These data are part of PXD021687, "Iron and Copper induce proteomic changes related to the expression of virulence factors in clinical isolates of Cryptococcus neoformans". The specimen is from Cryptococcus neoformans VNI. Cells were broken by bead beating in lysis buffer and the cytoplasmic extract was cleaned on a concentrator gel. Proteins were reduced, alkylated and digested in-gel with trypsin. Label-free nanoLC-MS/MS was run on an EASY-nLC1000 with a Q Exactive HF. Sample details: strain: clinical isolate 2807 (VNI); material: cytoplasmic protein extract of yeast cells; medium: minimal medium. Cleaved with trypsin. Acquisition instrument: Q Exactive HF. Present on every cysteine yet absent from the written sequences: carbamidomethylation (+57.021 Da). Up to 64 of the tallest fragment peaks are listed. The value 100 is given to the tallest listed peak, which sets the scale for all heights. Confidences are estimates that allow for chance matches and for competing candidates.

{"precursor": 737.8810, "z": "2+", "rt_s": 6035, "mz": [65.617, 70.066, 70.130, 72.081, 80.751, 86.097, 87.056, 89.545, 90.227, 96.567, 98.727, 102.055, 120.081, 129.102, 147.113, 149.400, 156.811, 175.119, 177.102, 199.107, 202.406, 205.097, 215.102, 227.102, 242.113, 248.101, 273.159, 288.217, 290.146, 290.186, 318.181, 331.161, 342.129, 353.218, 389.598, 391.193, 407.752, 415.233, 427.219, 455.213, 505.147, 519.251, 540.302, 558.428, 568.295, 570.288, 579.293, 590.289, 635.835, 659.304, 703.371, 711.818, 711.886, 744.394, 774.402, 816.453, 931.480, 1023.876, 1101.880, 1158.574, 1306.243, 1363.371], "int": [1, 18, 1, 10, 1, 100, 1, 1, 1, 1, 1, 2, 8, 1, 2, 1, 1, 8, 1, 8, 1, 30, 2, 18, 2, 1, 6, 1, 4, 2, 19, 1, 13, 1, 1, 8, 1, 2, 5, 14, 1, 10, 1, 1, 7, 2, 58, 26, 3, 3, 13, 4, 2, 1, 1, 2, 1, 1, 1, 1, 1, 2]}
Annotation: 175.119 [y1 +R] | 290.146 [y2 +D] | 391.193 [y3 +T] | 519.251 [y4 +Q] | 590.289 [y5 +A] | 703.371 [y6 +I] | 816.453 [y7 +I] | 931.480 [y8 +D] | 579.293 [y10 2+ +PE] | 635.835 [y11 2+ +L] | 205.097 [b2 +FG] | 318.181 [b3 +L] | 415.233 [b4 +P] | 659.304 [b6 +ED] | 570.288 [y10-H2O 2+] | 177.102 [a2] | 290.186 [a3] | 199.107 [int PE-CO] | 227.102 [int PE] | 342.129 [int PED] | 455.213 [int LPED] | 568.295 [int PEDII] | 70.066 [imm(P)] | 86.097 [imm(L/I)] | 102.055 [imm(E)] | 120.081 [imm(F)]
Call: FGLPEDIIAQTDR (99%)
Mods: none | Theoretical neutral mass: 1473.7464 Da | Explained intensity: 85% | Backbone bonds with an ion: 11 of 12 | Protein: Fatty acid synthase subunit alpha, fungi type (CNAG_02100, J9VSX5) | Protein positions: 766-778 | Organism: Cryptococcus neoformans | Observed mass: 1473.747 Da